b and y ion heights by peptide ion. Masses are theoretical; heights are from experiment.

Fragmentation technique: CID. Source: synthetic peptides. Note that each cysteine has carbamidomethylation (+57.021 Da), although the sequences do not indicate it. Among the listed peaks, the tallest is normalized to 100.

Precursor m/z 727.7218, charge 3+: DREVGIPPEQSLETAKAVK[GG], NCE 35
261.1557 16 y1
360.2242 6 y2
384.2060 1 b7++
401.1779 2 b3
431.2613 5 y3
432.7323 1 b8++
487.2875 1 y8++
497.2536 1 b9++
500.2463 3 b4
530.8035 1 y9++
557.2678 2 b5
559.3562 9 y4
561.2829 2 b10++
594.8328 4 y10++
604.7990 5 b11++
630.3933 7 y5
659.3541 1 y11++
661.3409 13 b12++
670.3519 100 b6
707.8804 3 y12++
731.4410 1 y6
756.4069 58 y13++
767.4046 2 b7
776.3861 3 b14++
811.9047 5 b15++
812.9489 5 y14++
841.4596 2 y15++
860.4836 19 y7
864.4574 2 b8
875.9521 3 b16++
911.4707 16 b17++
955.5151 1 y17++
961.0049 38 b18++
973.5677 4 y8
993.5000 6 b9
1033.5657 1 y18++
1060.5997 4 y9
1121.5586 2 b10
1208.5906 2 b11
1321.6747 1 b12

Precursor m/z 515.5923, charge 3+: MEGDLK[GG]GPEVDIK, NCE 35
188.1155 3 y3++
260.1969 31 y2
261.0904 17 b2
318.1118 1 b3
350.6974 11 y6++
375.2238 3 y3
379.2082 9 y7++
394.6840 8 b6++
423.1947 3 b7++
433.1388 6 b4
471.7211 3 b8++
474.2922 4 y4
500.2771 7 y8++
536.2424 1 b9++
546.2228 8 b5
556.8192 13 y9++
585.7766 5 b10++
603.3348 3 y5
614.3326 3 y10++
642.8433 40 y11++
643.2901 100 b11++
700.3876 14 y6
707.3646 39 y12++
757.4091 31 y7
788.3607 10 b6
845.3822 4 b7

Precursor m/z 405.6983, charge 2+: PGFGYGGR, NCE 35
155.0815 46 b2
175.1190 5 y1
232.1404 4 y2
289.1619 30 y3
302.1499 29 b3
328.6612 12 y6++
357.1719 1 y7++
359.1714 11 b4
452.2252 33 y4
509.2467 100 y5
522.2347 15 b5
579.2562 1 b6
636.2776 1 b7
656.3151 96 y6
713.3365 83 y7

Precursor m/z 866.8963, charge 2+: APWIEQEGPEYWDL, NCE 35
247.1288 3 y2
355.1765 5 b3
433.2082 19 y3
468.2605 16 b4
596.2715 18 y4
597.3031 33 b5
725.3617 18 b6
822.3668 23 y6
854.4043 35 b7
879.3883 17 y7
911.4258 15 b8
1008.4309 11 y8
1136.4895 23 y9
1137.5211 70 b10
1265.5321 16 y10
1300.5845 100 b11
1378.6161 2 y11
1486.6637 21 b12
1601.6907 3 b13

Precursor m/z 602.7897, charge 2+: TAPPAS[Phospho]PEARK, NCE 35
374.2510 3 y3
468.2209 46 y8++
516.7473 100 y9++
935.4346 3 y8
1032.4874 1 y9